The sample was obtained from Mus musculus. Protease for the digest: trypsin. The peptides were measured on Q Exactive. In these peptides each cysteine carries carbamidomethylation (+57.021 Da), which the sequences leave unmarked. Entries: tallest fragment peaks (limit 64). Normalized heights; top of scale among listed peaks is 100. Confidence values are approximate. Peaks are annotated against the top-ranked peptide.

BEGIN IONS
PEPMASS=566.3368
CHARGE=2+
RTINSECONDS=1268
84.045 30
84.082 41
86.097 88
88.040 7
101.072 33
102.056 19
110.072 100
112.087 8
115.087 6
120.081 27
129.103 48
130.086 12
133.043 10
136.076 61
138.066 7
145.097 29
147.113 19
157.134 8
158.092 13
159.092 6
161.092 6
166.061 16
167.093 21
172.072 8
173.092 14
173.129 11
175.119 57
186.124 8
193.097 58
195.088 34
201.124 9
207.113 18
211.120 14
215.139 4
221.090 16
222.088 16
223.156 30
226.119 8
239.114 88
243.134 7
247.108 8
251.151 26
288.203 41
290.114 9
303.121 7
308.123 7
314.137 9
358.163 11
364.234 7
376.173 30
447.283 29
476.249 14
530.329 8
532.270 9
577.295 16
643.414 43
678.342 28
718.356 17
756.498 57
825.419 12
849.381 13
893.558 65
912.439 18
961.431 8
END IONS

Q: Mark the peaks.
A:
- y1 +R, 175.119
- y2 +L, 288.203
- y4 +IE, 530.329
- y5 +L, 643.414
- y6 +I, 756.498
- y7 +H, 893.558
- y7++, 447.283
- b2 +TH, 239.114
- b3 +H, 376.173
- y1-NH3, 158.092
- b3-H2O, 358.163
- a2, 211.120
- internal IE-CO, 215.139
- internal HI-CO, 223.156
- internal IE, 243.134
- internal HI, 251.151
- internal HIL, 364.234
- Imm-E-H2O, 84.045
- Imm-L/I, 86.097
- Imm-E, 102.056
- Imm-H, 110.072
- Imm-R-NH3, 112.087

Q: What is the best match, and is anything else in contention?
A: THHILIELR
Confidence: 99%